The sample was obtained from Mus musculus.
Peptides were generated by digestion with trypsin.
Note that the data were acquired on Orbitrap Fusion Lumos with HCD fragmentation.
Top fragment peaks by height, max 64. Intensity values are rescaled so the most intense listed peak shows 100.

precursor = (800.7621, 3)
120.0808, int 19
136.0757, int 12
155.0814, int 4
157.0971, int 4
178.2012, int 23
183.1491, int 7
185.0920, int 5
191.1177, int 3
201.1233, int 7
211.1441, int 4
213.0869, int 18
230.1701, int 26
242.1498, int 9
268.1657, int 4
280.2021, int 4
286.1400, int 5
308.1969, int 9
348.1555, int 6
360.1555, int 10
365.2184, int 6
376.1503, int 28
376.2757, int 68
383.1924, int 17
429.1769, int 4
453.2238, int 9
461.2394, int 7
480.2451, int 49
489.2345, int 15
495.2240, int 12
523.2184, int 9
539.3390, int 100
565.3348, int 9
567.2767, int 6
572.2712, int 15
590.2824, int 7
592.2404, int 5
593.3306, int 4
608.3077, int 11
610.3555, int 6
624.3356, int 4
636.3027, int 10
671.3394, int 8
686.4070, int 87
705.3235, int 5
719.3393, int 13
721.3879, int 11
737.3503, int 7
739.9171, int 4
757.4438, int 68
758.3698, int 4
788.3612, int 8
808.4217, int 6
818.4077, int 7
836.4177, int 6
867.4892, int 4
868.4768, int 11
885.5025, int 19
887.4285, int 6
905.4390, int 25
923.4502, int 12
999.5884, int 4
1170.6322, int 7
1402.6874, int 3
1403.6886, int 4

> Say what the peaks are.
120.0808  imm(F)
136.0757  imm(Y)
157.0971  internal SP-CO
183.1491  internal PI-CO
185.0920  internal SP
201.1233  internal TV
211.1441  internal PI
213.0869  internal PD
230.1701  intact tag
242.1498  internal LQ
268.1657  internal PIG
286.1400  internal IGD
308.1969  internal PPI
360.1555  b3
365.2184  internal PPIG
376.1503  internal PDY
376.2757  y1
383.1924  internal PIGD
480.2451  internal PPIGD
489.2345  internal PDYL
495.2240  a4
523.2184  b4
539.3390  y2
590.2824  internal PDYLT
593.3306  internal PPIGDL
608.3077  a5
624.3356  internal PIGDLQ
636.3027  b5
686.4070  y3
719.3393  b6-H2O
737.3503  b6
757.4438  y4
808.4217  a7
818.4077  b7-H2O
836.4177  b7
868.4768  y5-NH3
885.5025  y5
905.4390  b8-H2O
923.4502  b8
1170.6322  y8
1402.6874  b13
1403.6886  b13 isotope

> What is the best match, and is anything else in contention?
1. FPDYLTVSPPIGDLQAFYK(tmt)	99%